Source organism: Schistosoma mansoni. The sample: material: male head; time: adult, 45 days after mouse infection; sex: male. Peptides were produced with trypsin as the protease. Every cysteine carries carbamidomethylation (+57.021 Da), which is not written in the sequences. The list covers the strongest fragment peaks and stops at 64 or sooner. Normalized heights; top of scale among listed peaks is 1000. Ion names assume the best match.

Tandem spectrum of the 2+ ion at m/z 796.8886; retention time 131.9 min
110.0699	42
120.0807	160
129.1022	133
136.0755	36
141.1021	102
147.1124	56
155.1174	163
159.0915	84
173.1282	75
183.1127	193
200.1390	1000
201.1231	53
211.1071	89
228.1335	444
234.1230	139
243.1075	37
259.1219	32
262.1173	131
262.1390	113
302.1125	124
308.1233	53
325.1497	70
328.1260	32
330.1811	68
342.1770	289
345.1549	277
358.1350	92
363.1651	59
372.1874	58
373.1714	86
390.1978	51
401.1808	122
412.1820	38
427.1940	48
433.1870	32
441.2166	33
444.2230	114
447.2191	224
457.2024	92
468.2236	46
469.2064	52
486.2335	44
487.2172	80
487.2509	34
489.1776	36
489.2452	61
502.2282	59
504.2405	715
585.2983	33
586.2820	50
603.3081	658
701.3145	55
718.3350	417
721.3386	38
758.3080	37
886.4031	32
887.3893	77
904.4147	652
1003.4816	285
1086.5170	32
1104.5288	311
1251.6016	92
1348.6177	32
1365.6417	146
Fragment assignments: 147.1124 is y1; 262.1390 is y2; 390.1978 is y3; 447.2191 is y4; 504.2405 is y5; 603.3081 is y6; 718.3350 is y7; 904.4147 is y8; 1003.4816 is y9; 1104.5288 is y10; 1251.6016 is y11; 1365.6417 is y12; 228.1335 is b2; 342.1770 is b3; 489.2452 is b4; 129.1022 is y1-H2O; 372.1874 is y3-H2O; 373.1714 is y3-NH3; 486.2335 is y5-H2O; 487.2172 is y5-NH3; 585.2983 is y6-H2O; 586.2820 is y6-NH3; 701.3145 is y7-NH3; 886.4031 is y8-H2O; 887.3893 is y8-NH3; 1086.5170 is y10-H2O; 1348.6177 is y12-NH3; 211.1071 is b2-NH3; 325.1497 is b3-NH3; 200.1390 is a2; 173.1282 is TV-CO internal; 183.1127 is TV-H2O internal; 201.1231 is TV internal; 234.1230 is NF-CO internal; 243.1075 is GGQ internal; 262.1173 is NF internal; 302.1125 is WD internal; 345.1549 is NFT-H2O internal; 358.1350 is GGQD internal; 363.1651 is NFT internal; 401.1808 is VWD internal; 502.2282 is TVWD internal; 120.0807 is imm. F; 159.0915 is imm. W
Matches:
1. NINFTVWDVGGQDK, near certain
PTMs: none; Elemental formula: C71H105N19O23; Calculated mass: 1591.7631 Da; Error: -0.3 ppm; Share of listed intensity explained: 88%; Backbone bonds with an ion: 12 of 13; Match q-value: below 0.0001; Source protein: ADP-ribosylation factor (G4VDJ6); Observed mass: 1591.763 Da